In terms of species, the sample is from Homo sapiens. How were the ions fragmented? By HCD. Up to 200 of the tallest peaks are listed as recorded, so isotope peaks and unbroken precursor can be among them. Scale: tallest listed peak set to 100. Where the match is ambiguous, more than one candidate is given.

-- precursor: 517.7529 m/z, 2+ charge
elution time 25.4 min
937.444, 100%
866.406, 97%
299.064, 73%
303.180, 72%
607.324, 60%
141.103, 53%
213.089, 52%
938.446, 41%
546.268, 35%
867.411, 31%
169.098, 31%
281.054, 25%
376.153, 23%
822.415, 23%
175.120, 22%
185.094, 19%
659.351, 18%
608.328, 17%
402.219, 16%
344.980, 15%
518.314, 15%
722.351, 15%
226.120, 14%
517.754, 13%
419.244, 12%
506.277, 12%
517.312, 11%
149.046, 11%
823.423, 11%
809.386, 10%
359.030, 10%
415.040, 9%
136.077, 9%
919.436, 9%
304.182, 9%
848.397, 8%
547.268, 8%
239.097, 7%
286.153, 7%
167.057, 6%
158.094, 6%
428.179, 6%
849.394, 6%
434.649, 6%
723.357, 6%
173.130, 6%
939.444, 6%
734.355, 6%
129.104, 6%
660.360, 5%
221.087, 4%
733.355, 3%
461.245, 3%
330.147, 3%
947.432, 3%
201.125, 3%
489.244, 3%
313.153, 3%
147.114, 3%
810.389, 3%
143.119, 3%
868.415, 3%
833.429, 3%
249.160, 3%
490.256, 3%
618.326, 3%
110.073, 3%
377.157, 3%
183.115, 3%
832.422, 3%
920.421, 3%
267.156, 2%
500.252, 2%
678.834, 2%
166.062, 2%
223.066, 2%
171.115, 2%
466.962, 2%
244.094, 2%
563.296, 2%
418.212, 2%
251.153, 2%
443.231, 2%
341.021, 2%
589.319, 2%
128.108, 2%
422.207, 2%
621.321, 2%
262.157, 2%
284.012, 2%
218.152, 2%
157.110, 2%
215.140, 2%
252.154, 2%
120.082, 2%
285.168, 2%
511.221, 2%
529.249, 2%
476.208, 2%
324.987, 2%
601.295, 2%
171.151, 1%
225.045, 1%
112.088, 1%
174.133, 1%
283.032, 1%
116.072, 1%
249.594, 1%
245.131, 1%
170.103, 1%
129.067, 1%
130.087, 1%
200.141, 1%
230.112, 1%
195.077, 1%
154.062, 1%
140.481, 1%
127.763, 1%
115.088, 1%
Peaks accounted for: y9 937.44, y8 866.41, y5 607.32, a2 141.10, y9 iso1 938.45, y8 iso1 867.41, b2 169.10, y1 175.12, SP internal 185.09, y5 iso1 608.33, y3-17 402.22, y6 722.35, b3 226.12, precursor^2 517.75, y3 419.24, y4 506.28, y7 809.39, y9-18 919.44, y8-18 848.40, y1-17 158.09, b5 428.18, y8-18 iso1 849.39, y6 iso1 723.36, y9 iso2 939.44, y4-17 489.24, b4 313.15, y7 iso1 810.39, y8 iso2 868.42, y9-17 920.42, y5-18 589.32, y1-18 157.11, imm. F 120.08, b6-18 511.22, imm. R-17 112.09, PF internal 245.13, b2 iso1 170.10, AG internal 129.07
Peptide: PAGSDTSPFR
P(correct): 99%
Formula: C44H67N13O16
Monoisotopic mass: 1033.4829 Da
Precursor mass error: +8.1 ppm
Explained intensity: 52%
Cleavages seen: 8 of 9
Species: Homo sapiens
Observed mass: 1033.491 Da
Order not fixed by the main ion series: P8-F9